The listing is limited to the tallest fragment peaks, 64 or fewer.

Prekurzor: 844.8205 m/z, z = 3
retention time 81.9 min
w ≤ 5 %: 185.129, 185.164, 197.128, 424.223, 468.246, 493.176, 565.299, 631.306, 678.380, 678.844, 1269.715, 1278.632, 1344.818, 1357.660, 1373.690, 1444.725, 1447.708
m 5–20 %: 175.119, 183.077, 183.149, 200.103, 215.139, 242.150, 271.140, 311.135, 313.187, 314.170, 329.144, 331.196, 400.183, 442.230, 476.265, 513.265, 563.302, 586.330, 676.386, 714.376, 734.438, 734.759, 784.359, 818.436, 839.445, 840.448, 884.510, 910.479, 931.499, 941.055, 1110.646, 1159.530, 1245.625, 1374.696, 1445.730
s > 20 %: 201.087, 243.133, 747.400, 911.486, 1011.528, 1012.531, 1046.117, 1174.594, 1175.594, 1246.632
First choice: EALQPLLTQRLPQLLAPSSTSLR [high, 90%]
Mods: none | Molecular formula: C112H194N32O34 | Bonds covered: 9 of 22 | Source protein: Dedicator of cytokinesis protein 6 (Dock6, Q8VDR9) | Residues: 2045-2067 | Taxon: Mus musculus | Residues whose order the peaks leave open: E1-A2, P5-L6, T8-L11, P12-L15, P17-L22
Ions assigned: y1+ (175.119) | b2-H2O+ (183.077) | b2+ (201.087) | internal-ALQ (313.187) | b3+ (314.170) | b4-H2O+ (424.223) | b4+ (442.230) | y7+ (747.400) | y8+ (818.436) | y16++ (884.510) | y17++ (941.055) | y19++ (1046.117) | y12+ (1269.715)
Likely co-fragmented peptide: LEAQAYTAYLSGMLR, charge 2, m/z 843.93; its peaks: b2+ (243.133) | y4+ (476.265) | b5+ (513.265) | y7+ (839.445) | y8+ (910.479) | y9+ (1011.528) | y10+ (1174.594) | y11+ (1245.625) | y12+ (1373.690) | y13+ (1444.725)

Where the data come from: The analysed material came from Mus musculus. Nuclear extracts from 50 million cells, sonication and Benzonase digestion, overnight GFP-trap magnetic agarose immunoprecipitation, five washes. Sample details: material: nuclear extract; extract: GFP-trap immunoprecipitate. The protease used was trypsin. Spectra from Q Exactive HF-X, fragmentation method HCD.